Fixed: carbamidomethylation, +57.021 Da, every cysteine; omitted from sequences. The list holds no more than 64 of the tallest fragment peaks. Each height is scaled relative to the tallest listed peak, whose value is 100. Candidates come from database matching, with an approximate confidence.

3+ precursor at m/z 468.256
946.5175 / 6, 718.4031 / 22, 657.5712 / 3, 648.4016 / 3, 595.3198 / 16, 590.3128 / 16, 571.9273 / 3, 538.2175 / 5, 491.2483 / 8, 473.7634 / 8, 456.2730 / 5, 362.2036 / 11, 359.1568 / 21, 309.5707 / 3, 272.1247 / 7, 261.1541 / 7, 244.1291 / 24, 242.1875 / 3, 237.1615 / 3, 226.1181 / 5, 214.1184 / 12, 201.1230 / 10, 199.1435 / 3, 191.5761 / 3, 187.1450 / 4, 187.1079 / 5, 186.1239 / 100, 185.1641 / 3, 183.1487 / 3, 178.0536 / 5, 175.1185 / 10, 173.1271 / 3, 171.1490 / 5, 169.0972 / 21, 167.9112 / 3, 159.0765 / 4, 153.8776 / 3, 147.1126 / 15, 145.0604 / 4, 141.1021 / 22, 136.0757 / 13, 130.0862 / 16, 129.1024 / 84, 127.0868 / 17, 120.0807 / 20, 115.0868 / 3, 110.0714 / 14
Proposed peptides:
1. NVSGVDIKVETNK	0.99
Calculated mass: 1401.7464 Da
Share of listed intensity explained: 69%
Backbone bonds with an ion: 8 of 12
Measured neutral mass: 1401.746 Da
Residues the ladder does not order: N1-V2, S3-V5, D6-I7
Marked peaks: a2 = 186.1239, y1-H2O = 129.1024, y2-NH3 = 244.1291, y6 = 718.4031, int(VS-H2O) = 169.0972, int(SGVD) = 359.1568, y5 = 590.3128, y11 2+ = 595.3198, y1-NH3 = 130.0862, y1 = 147.1126, b2 = 214.1184, y3 = 362.2036, y8 2+ = 473.7634, y4 = 491.2483, int(GVD) = 272.1247, y2 = 261.1541, y8 = 946.5175, int(VS) = 187.1079, int(SG) = 145.0604, int(IK) = 242.1875

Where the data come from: Peptides were produced with trypsin as the protease. The instrument used was Orbitrap Fusion. Processing: isotope clusters collapsed and converted to charge 1; other peaks left as measured.